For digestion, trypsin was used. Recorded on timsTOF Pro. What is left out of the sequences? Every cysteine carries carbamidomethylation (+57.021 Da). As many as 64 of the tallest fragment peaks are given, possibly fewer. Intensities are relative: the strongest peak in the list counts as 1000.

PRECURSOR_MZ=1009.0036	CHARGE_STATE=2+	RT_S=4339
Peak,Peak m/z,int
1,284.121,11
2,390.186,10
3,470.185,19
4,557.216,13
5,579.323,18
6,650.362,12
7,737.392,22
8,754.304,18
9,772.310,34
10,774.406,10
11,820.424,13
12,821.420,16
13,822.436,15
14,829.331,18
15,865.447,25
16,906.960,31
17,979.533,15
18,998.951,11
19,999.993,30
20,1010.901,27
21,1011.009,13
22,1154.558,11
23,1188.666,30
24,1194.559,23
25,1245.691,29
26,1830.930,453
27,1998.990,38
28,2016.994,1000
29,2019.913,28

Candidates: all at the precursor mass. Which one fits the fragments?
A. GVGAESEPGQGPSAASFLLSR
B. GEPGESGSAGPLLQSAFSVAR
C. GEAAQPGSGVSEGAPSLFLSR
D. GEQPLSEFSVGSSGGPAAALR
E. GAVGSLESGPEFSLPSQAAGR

Pick B, GEPGESGSAGPLLQSAFSVAR. Count the b and y ions that match: 0 for A, 13 for B, 1 for C, 1 for D and 0 for E.

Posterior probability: 0.99
Fragment matches:
m/z 579.323: y5
m/z 650.362: y6 +A
m/z 737.392: y7 +S
m/z 865.447: y8 +Q
m/z 1188.666: y11 +PLL
m/z 1245.691: y12 +G
m/z 774.406: y16^2
m/z 1830.930: y19 +PGE
m/z 284.121: b3 +GEP
m/z 470.185: b5 +GE
m/z 557.216: b6 +S
m/z 772.310: b9 +GSA
m/z 829.331: b10 +G
m/z 906.960: y19-H2O^2
m/z 754.304: b9-H2O
m/z 999.993: prec-H2O^2
m/z 2016.994: prec